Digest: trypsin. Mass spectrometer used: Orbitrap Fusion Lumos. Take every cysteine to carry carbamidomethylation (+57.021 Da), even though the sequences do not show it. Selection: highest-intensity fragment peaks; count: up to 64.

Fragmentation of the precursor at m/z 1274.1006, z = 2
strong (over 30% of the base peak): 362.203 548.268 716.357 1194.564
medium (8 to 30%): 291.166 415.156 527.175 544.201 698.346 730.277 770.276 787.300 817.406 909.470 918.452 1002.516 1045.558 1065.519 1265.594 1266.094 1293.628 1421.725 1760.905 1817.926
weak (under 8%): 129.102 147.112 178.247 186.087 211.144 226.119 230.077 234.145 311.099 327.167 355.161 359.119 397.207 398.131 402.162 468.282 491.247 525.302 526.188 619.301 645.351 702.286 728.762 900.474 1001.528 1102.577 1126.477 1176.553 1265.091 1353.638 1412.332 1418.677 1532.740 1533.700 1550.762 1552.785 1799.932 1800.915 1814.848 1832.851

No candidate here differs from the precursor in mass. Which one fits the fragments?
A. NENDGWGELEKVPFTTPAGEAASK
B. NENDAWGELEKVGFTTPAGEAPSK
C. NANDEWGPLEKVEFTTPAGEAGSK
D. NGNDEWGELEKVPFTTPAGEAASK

C.

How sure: 99%
Fragment ions:
- 147.112: y1
- 234.145: y2
- 291.166: y3
- 362.203: y4
- 491.247: y5
- 548.268: y6
- 619.301: y7
- 716.357: y8
- 817.406: y9
- 918.452: y10
- 1065.519: y11
- 1194.564: y12
- 1293.628: y13
- 1421.725: y14
- 1550.762: y15
- 1760.905: y17
- 1817.926: y18
- 909.470: y18++
- 1002.516: y19++
- 186.087: b2
- 415.156: b4
- 544.201: b5
- 730.277: b6
- 787.300: b7
- 1126.477: b10
- 1353.638: b12
- 129.102: y1-H2O
- 698.346: y8-H2O
- 1176.553: y12-H2O
- 1799.932: y18-H2O
- 1800.915: y18-NH3
- 398.131: b4-NH3
- 526.188: b5-H2O
- 527.175: b5-NH3
- 770.276: b7-NH3
- 702.286: a6
- 1265.091: prec-H2O++
- 1265.594: prec-NH3++
- 211.144: internal PL
- 226.119: internal PAG
- 230.077: internal ND
- 327.167: internal TPAG
- 355.161: internal PAGE
- 359.119: internal NDE
- 397.207: internal GPLE
- 468.282: internal PLEK
- 1266.094: prec-NH3++ 13C